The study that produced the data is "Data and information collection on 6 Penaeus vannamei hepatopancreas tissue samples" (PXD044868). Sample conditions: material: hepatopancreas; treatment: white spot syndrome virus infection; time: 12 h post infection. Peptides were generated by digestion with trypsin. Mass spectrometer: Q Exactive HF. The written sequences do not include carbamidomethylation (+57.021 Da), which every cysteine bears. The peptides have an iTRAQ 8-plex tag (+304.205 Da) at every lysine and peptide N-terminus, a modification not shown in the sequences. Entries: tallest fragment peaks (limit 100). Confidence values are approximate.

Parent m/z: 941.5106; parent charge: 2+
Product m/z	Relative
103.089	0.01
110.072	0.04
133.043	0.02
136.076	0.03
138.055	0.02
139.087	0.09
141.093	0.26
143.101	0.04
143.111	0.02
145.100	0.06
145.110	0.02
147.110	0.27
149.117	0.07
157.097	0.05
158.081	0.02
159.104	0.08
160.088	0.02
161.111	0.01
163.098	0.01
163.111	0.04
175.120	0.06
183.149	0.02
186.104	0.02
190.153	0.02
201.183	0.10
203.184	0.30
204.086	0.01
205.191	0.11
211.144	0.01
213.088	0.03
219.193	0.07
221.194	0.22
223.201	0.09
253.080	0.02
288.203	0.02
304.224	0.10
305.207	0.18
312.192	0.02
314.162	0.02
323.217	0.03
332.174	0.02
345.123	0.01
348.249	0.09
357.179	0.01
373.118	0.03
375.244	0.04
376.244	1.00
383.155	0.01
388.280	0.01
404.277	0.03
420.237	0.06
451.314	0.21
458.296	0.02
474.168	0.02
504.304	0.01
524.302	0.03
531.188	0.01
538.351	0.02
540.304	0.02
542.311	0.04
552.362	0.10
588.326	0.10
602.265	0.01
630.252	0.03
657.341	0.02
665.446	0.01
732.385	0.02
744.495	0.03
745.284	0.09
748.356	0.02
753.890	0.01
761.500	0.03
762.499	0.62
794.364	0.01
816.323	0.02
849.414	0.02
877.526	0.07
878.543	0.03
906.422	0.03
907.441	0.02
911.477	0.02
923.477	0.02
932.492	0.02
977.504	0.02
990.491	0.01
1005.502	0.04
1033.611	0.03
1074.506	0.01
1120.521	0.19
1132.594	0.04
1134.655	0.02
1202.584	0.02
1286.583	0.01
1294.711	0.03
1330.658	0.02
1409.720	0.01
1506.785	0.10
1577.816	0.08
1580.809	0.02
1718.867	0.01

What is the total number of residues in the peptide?
Its length is 12 residues.

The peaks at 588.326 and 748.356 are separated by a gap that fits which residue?
Between the peaks lies a gap of 160.030, matching cysteine (C) with carbamidomethylation, for which the residue mass is 160.031.

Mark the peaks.
451.314 [y1 +K] | 552.362 [y2 +T] | 665.446 [y3 +L] | 762.499 [y4 +P] | 877.526 [y5 +D] | 1033.611 [y7 +GV] | 1134.655 [y8 +T] | 1294.711 [y9 +C] | 1409.720 [y10 +D] | 1506.785 [y11 +P] | 753.890 [y11 2+] | 376.244 [b1 +A] | 588.326 [b3 +PD] | 748.356 [b4 +C] | 849.414 [b5 +T] | 906.422 [b6 +G] | 1005.502 [b7 +V] | 1120.521 [b8 +D] | 1330.658 [b10 +PL] | 744.495 [y4-H2O] | 348.249 [a1] | 977.504 [a7] | 932.492 [precursor-H2O 2+] | 157.097 [internal GV] | 183.149 [internal PL-CO] | 211.144 [internal PL] | 213.088 [internal PD] | 312.192 [internal PLT] | 373.118 [internal PDC] | 531.188 [internal PDCTG] | 630.252 [internal PDCTGV] | 133.043 [imm(C(cam))]

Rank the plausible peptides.
APDCTGVDPLTK, 99%

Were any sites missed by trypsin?
No missed sites.

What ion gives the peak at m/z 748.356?
The ion observed at m/z 748.356 is b4. It represents the first 4 residues (APDC), charge 1+.